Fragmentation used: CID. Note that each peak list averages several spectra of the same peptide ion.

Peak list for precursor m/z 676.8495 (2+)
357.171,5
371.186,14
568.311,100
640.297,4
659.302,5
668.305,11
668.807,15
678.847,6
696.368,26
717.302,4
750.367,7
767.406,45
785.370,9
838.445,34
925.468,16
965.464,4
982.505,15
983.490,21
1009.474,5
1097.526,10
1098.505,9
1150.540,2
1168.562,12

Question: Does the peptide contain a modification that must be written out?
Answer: No, there is none to report.

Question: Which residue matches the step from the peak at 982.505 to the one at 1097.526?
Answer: The separation is 115.021, consistent with aspartate (D) at residue mass 115.027.

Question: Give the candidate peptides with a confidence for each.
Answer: LAADGSAAQPQAPR
Match probability: 99%

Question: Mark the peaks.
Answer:
- 568.311: y5
- 696.368: y6
- 767.406: y7
- 838.445: y8
- 925.468: y9
- 982.505: y10
- 1097.526: y11
- 1168.562: y12
- 371.186: b4
- 785.370: b9
- 750.367: y7-17
- 965.464: y10-17
- 1150.540: y12-18

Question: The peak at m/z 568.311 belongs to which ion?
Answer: The identity of the m/z 568.311 peak is y5: the last 5 residues (PQAPR), charge 1+.

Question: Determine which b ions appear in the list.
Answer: b4 and b9.

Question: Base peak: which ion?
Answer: The peak at m/z 568.311 is assigned to y5, which represents the last 5 residues (PQAPR), charge 1+.

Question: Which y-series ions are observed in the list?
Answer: y5, y6, y7, y8, y9, y10, y11 and y12.